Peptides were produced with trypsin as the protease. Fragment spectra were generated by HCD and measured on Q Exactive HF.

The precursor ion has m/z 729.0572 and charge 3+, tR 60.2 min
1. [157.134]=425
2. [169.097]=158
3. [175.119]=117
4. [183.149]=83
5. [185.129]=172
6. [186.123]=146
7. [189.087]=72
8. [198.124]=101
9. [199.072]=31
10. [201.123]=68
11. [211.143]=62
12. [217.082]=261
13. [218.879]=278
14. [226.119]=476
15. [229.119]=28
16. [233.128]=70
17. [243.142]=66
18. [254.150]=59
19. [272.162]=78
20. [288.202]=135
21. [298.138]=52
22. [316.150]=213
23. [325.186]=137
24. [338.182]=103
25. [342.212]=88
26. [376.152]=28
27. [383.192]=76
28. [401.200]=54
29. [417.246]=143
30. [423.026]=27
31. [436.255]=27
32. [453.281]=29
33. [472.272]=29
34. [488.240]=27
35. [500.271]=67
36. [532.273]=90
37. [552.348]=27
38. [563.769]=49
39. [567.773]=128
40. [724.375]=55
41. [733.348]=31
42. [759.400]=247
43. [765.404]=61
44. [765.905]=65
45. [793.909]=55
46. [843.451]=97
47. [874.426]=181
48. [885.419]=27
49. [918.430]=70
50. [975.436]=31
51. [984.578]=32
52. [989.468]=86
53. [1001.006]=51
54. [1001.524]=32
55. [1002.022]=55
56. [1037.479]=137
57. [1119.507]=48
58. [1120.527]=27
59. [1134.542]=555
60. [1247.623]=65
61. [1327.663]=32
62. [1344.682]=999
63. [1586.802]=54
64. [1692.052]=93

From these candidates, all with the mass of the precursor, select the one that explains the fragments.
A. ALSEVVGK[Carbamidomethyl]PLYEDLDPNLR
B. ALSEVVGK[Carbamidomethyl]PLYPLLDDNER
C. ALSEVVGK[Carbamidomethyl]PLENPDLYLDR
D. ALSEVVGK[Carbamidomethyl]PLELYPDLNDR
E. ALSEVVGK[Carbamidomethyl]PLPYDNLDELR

It's E: ALSEVVGK[Carbamidomethyl]PLPYDNLDELR. For the b and y ions, the match counts are 15 for A, 15 for B, 14 for C, 14 for D and 20 for E.

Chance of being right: 0.90
Labelled peaks:
mz,ion
157.134,a(2)
175.119,y(1)
183.149,int(PL-CO)
185.129,b(2)
189.087,int(SE-CO)
199.072,int(SE-H2O)
201.123,int(LS)
211.143,int(PL)
217.082,int(SE)
229.119,int(EV)
254.150,b(3)-H2O
272.162,b(3)
288.202,y(2)
298.138,int(SEV-H2O)
316.150,int(SEV)
342.212,int(VGK[Carbamidomethyl])
376.152,int(PYD)
383.192,b(4)-H2O
401.200,b(4)
417.246,y(3)
453.281,int(GK[Carbamidomethyl]PL)
500.271,b(5)
532.273,y(4)
567.773,y(9)++
759.400,y(6)
765.404,y(12)++
765.905,y(12)++ isotope
793.909,y(13)++
843.451,y(14)++
874.426,y(7)
1001.006,y(17)++
1037.479,y(8)
1134.542,y(9)
1247.623,y(10)
1327.663,y(11)-NH3
1344.682,y(11)
1586.802,y(13)